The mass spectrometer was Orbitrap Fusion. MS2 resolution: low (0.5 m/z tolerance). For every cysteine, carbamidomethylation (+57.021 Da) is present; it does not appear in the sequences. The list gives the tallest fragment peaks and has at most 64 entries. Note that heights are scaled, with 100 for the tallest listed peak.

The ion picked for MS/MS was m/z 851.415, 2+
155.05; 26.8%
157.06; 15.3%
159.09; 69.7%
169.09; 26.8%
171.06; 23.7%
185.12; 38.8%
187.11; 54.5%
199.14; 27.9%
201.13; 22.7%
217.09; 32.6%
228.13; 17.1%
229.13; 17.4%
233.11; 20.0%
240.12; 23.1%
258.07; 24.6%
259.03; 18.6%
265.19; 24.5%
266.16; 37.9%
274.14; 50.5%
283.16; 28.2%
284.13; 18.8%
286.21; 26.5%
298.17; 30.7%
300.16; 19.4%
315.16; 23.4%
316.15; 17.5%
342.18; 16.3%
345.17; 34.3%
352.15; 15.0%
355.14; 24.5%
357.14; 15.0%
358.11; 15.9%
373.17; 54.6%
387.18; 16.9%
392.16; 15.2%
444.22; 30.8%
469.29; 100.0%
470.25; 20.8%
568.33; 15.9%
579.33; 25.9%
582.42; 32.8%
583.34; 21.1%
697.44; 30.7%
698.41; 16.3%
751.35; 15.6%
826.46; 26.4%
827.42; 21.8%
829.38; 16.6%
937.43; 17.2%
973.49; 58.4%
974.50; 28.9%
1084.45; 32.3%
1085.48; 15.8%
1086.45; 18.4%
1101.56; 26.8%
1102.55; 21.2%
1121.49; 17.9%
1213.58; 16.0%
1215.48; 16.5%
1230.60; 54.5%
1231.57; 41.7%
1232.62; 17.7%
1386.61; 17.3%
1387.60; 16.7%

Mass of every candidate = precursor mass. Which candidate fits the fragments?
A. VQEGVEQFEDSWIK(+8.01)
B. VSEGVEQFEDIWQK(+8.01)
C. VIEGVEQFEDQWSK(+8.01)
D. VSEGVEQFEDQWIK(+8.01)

Answer B: VSEGVEQFEDIWQK(+8.01).

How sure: 99%
Marked peaks: 155.05: y1; 169.09: b2-H2O; 187.11: b2; 265.19: y2-H2O; 266.16: y2-NH3; 283.16: y2; 298.17: b3-H2O; 316.15: b3; 345.17: a4; 355.14: b4-H2O; 373.17: b4; 444.22: a5; 469.29: y3; 470.25: y3 iso1; 582.42: y4; 697.44: y5; 698.41: y5 iso1; 826.46: y6; 973.49: y7; 974.50: y7 iso1; 1101.56: y8; 1102.55: y8 iso1; 1213.58: y9-NH3; 1215.48: b11-H2O; 1230.60: y9; 1231.57: y9 iso1; 1386.61: y11; 1387.60: y11 iso1